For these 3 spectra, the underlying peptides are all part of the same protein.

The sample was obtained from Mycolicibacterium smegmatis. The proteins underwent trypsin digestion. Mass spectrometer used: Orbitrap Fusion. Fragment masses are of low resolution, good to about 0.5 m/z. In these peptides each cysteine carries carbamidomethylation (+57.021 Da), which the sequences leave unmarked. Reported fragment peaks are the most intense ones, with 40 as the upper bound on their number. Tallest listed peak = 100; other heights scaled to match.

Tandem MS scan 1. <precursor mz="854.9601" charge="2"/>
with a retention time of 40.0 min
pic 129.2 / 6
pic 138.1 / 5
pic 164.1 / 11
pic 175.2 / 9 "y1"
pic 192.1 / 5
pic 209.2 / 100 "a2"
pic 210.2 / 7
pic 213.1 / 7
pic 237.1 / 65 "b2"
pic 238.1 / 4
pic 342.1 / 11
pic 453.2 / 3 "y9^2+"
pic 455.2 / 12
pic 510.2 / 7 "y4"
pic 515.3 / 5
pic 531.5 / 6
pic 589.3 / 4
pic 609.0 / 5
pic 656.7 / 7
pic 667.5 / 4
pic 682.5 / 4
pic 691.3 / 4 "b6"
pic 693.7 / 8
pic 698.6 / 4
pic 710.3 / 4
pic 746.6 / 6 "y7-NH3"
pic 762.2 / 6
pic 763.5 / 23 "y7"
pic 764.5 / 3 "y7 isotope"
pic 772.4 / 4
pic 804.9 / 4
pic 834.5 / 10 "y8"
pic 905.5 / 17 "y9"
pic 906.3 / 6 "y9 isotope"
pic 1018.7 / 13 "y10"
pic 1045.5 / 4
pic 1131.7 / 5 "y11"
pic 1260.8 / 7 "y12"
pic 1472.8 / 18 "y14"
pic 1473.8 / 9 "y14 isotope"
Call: HVPDEIIAAPGVPHTR (prob. 0.99)

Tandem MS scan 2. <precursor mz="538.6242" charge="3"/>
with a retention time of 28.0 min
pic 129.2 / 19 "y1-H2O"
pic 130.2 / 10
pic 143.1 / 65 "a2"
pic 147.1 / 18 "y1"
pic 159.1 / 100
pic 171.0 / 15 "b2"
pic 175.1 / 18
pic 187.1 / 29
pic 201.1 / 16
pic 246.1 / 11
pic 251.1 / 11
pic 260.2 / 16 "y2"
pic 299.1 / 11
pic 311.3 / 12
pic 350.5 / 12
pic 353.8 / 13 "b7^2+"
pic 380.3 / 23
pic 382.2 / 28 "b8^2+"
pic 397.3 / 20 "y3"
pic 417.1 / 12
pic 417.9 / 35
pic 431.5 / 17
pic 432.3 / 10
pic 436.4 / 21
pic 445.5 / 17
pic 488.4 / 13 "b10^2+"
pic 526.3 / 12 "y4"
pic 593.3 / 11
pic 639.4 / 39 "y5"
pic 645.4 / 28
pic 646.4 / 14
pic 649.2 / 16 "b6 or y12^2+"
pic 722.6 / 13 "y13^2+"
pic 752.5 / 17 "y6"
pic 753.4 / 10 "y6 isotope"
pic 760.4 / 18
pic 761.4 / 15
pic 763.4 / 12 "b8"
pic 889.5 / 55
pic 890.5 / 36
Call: GIM(ox)HGHGGVLIEHLK (prob. 0.99)

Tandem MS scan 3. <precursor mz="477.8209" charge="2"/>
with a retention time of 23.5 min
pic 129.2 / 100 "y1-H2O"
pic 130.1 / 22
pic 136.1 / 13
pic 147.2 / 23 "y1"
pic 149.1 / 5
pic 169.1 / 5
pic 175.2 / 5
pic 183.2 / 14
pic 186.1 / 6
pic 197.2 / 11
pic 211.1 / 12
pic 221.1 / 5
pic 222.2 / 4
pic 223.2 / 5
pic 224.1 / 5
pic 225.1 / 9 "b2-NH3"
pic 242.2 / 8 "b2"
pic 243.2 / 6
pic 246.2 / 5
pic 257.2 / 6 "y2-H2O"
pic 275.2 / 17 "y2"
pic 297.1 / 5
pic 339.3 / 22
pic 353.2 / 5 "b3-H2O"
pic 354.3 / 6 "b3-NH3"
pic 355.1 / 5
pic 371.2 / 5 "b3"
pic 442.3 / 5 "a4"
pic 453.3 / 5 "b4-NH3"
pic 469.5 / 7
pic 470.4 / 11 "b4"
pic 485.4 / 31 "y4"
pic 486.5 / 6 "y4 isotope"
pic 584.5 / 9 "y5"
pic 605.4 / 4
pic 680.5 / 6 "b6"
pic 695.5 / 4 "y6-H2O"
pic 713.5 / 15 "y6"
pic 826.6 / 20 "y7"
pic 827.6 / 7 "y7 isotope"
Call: KLEVPIKK (prob. 0.99)

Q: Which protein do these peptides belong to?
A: Acetoacetyl-CoA synthase (MSMEG_6024, A0R511).

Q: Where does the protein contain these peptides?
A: GIMHGHGGVLIEHLK (272-286), HVPDEIIAAPGVPHTR (587-602), KLEVPIKK (606-613).

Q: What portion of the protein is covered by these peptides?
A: 39 out of 644 residues (6%).